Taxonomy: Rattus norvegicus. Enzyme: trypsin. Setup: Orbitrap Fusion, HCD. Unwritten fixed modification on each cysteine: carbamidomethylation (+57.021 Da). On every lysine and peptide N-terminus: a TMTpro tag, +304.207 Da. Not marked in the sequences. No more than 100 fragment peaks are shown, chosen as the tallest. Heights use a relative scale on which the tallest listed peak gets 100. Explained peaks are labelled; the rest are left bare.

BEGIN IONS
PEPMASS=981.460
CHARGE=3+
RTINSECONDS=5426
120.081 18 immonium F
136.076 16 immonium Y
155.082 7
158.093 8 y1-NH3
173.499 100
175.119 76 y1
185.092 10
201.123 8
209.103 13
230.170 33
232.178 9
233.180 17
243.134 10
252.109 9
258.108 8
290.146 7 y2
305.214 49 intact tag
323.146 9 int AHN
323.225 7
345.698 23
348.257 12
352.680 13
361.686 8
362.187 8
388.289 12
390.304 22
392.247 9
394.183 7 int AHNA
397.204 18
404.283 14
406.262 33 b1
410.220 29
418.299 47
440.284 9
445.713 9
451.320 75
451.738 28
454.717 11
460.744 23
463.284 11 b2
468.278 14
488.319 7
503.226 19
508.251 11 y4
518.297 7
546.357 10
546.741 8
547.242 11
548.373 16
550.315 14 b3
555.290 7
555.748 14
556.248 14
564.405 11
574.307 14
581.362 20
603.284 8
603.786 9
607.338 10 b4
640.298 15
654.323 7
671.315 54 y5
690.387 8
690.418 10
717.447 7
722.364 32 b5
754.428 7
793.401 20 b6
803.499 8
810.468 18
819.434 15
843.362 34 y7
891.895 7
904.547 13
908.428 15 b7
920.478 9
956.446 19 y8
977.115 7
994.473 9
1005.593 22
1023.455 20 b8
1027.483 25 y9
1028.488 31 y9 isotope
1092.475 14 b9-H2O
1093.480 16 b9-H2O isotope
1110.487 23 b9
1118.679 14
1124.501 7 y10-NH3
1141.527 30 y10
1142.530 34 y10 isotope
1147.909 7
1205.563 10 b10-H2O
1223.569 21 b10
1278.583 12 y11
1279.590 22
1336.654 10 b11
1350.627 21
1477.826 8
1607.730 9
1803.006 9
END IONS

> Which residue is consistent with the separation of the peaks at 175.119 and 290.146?
The gap amounts to 115.027; the matching residue is aspartate (D) at residue mass 115.027.

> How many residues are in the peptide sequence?
It has 25 residues.

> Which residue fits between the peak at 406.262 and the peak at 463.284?
Spacing 57.022 -> glycine (G), residue mass 57.021.

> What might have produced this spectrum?
TGSGDADDSLLEQAHNAIGDYFADR 99%

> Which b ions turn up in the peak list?
b1, b2, b3, b4, b5, b6, b7, b8, b9, b10 and b11.

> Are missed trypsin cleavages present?
Count: 0.

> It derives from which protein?
WD repeat-containing protein 35 (Wdr35, A6N6J5), residues 778 to 802.